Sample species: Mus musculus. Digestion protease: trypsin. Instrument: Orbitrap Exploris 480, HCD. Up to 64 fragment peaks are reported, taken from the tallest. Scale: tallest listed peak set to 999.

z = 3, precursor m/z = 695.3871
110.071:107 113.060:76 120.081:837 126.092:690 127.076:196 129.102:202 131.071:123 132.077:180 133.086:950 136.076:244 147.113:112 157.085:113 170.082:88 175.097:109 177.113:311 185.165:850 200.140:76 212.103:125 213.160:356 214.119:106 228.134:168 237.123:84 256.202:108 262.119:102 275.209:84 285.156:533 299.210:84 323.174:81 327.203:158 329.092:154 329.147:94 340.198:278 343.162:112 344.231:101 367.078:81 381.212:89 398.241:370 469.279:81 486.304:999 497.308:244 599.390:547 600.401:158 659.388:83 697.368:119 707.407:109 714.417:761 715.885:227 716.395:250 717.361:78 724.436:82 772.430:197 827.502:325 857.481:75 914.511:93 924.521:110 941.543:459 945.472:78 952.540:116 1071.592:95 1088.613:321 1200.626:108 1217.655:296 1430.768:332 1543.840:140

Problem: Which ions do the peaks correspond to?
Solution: {"120.081": "imm F", "129.102": "y1-H2O", "147.113": "y1", "185.165": "a2", "200.140": "int LN-CO", "212.103": "int PN", "213.160": "b2", "214.119": "int GGV", "228.134": "int LN", "262.119": "int FN", "275.209": "y2", "299.210": "a3", "327.203": "b3", "329.147": "int NK[+86.0004]", "340.198": "int PNK", "343.162": "int NID", "469.279": "y4-NH3", "486.304": "y4", "599.390": "y5", "714.417": "y6", "715.885": "y13²⁺", "772.430": "y14²⁺", "827.502": "y7", "924.521": "y8-NH3", "941.543": "y8", "1071.592": "y9-NH3", "1088.613": "y9", "1200.626": "y10-NH3", "1217.655": "y10", "1430.768": "y13", "1543.840": "y14"}

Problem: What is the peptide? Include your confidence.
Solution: VLNK[+86.0004]LGGVEFNIDLPNKK, probability 99%